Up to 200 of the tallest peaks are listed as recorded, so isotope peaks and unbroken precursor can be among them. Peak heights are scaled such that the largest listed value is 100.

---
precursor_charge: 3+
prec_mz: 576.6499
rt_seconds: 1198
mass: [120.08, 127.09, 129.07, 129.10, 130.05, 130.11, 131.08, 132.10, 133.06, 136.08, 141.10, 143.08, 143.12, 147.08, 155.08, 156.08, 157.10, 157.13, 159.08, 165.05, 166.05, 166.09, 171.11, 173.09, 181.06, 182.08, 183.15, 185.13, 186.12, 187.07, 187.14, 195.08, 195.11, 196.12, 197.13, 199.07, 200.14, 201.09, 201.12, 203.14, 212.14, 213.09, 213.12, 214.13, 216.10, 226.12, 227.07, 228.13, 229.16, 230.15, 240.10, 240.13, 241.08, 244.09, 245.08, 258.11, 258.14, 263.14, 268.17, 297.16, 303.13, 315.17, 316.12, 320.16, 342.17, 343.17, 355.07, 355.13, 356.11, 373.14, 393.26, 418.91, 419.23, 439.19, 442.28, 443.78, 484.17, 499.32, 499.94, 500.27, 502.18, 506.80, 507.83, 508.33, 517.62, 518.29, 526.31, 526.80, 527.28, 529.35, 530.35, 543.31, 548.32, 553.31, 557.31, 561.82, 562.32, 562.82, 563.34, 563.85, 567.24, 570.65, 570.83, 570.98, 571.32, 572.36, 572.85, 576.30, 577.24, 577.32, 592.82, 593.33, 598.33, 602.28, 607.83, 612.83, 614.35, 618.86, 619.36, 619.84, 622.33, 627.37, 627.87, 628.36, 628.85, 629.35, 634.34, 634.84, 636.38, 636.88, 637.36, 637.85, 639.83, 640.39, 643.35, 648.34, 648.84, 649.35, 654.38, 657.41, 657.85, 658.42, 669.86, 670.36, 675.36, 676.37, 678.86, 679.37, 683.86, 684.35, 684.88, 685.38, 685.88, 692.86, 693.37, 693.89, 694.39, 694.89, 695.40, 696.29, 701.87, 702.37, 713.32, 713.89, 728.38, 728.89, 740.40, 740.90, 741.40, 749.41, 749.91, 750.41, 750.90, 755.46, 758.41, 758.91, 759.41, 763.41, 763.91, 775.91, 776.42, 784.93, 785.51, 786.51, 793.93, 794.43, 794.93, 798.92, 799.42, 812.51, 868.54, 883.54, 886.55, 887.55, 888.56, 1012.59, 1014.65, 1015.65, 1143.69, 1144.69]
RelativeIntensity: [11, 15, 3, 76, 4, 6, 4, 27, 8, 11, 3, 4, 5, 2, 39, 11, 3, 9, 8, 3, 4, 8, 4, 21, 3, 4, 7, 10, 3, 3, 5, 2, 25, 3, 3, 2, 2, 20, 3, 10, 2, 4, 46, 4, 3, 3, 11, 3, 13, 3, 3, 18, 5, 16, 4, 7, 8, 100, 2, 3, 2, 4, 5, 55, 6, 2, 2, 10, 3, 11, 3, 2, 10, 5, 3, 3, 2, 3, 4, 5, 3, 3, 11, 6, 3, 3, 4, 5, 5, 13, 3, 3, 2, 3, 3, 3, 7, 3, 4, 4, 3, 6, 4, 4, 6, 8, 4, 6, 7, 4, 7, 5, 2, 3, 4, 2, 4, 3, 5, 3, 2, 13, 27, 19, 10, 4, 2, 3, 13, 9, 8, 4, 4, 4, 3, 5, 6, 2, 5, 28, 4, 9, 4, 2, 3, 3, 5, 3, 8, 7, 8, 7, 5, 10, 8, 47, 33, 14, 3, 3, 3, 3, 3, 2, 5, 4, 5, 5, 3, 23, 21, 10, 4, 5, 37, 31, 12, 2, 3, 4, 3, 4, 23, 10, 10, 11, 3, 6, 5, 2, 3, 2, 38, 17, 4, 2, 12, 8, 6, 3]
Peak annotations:
- y1+, 132.10
- y2+, 203.14
- y5+, 529.35
- y6+, 657.41
- y7+, 785.51
- y7++, 393.26
- y8+, 886.55
- y8++, 443.78
- y9+, 1014.65
- y9++, 507.83
- y10+, 1143.69
- y11++, 636.38
- y12++, 693.89
- y13++, 758.41
- y14++, 793.93
- b2+, 213.12
- b3+, 342.17
- b13++, 763.41
- b14++, 798.92
- y8-H2O+, 868.54
- y9-NH3++, 499.32
- y10-H2O++, 563.34
- y11-H2O++, 627.37
- y11-NH3++, 627.87
- y12-H2O++, 684.88
- y13-H2O++, 749.41
- y14-H2O++, 784.93
- b2-H2O+, 195.11
- b4-H2O+, 439.19
- b5-H2O+, 567.24
- b6-H2O+, 696.29
- a2+, 185.13
- prec-H2O+++, 570.65
- int AED, 316.12
- int EDQ-H2O, 355.13
- int EDQ, 373.14
- int EDQE, 502.18
- b2-H2O+ iso1, 196.12
- b2+ iso1, 214.13
- b3+ iso1, 343.17
- y9++ iso1, 508.33
- y5+ iso1, 530.35
- prec-H2O+++ iso1, 570.98
- prec-H2O+++ iso2, 571.32
- y11++ iso1, 636.88
- y6+ iso1, 658.42
- y12-H2O++ iso1, 685.38
- y12-H2O++ iso2, 685.88
- y12++ iso1, 694.39
- y12++ iso2, 694.89
- y12++ iso3, 695.40
- y13-H2O++ iso1, 749.91
- y13-H2O++ iso2, 750.41
- y13-H2O++ iso3, 750.90
- y13++ iso1, 758.91
- y13++ iso2, 759.41
- b13++ iso1, 763.91
- y7+ iso1, 786.51
- y14++ iso1, 794.43
- y14++ iso2, 794.93
- b14++ iso1, 799.42
- y8+ iso1, 887.55
- y8+ iso2, 888.56
- y9+ iso1, 1015.65
- y10+ iso1, 1144.69
Peptide call: [Formyl]-LAEDQEKTKQRVAAL
Match probability: 75%

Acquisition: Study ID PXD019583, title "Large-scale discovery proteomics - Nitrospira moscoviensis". Biological source: Nitrospira moscoviensis. The sample: strain: M-1; genome: NZ_CP011801.1; material: cells; medium: NOB mineral salts medium with nitrite; setting: membrane bioreactor, steady state; extract: membrane protein fraction (DDM solubilised). The digesting enzyme was chymotrypsin. Spectra were acquired on Q Exactive.